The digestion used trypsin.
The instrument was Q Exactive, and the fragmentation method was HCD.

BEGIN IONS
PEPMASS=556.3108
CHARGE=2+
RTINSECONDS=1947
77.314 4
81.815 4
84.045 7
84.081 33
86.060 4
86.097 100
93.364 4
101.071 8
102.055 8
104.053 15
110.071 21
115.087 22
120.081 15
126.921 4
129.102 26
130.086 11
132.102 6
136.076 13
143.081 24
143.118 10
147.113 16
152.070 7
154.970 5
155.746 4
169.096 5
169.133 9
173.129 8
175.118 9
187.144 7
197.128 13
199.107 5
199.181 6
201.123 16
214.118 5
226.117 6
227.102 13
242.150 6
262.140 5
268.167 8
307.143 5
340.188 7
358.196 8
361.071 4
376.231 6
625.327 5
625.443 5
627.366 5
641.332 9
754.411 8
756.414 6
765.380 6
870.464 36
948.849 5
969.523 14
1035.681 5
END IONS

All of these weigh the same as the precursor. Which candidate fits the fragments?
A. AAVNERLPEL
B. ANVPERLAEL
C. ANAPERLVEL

AAVNERLPEL, labeled A.

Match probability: 99%
Identified fragments:
y1 +L: 132.102
y3 +PE: 358.196
y6 +ERL: 756.414
y7 +N: 870.464
y8 +V: 969.523
b2 +AA: 143.081
b3 +V: 242.150
b6 +NER: 641.332
b7 +L: 754.411
y3-H2O: 340.188
a2: 115.087
imm. E-H2O: 84.045
imm. L/I: 86.097
imm. E: 102.055